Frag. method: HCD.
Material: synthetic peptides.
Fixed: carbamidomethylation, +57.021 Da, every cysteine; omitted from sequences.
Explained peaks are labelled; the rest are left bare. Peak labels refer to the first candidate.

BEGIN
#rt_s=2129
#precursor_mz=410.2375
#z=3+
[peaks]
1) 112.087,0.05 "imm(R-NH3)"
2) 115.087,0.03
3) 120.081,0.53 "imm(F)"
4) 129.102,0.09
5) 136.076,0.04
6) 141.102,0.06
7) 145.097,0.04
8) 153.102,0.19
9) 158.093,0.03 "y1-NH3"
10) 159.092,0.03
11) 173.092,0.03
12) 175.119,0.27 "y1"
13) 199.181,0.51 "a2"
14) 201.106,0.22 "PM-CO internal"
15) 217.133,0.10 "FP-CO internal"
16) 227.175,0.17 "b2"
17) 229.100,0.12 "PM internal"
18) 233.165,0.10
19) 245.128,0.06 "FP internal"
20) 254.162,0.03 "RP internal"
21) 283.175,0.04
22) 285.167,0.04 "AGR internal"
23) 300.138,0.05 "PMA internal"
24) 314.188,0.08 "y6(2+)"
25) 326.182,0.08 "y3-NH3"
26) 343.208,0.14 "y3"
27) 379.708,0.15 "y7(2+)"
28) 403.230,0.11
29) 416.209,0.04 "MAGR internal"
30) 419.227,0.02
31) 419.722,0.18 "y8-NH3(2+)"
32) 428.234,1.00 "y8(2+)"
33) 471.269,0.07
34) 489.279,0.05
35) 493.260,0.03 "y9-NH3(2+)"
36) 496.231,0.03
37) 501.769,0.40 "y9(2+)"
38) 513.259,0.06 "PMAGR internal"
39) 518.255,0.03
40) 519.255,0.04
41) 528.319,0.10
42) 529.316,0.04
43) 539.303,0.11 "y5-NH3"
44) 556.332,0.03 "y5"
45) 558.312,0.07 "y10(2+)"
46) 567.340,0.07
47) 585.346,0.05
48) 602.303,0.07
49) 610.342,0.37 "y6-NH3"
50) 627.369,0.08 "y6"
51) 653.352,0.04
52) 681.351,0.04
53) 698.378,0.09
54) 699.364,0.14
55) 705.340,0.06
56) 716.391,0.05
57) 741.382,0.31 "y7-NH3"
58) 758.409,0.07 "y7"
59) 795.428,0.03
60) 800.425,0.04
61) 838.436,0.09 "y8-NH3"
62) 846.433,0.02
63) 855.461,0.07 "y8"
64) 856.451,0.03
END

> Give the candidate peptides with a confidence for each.
ILFPMAGRPAR
Match confidence: 0.99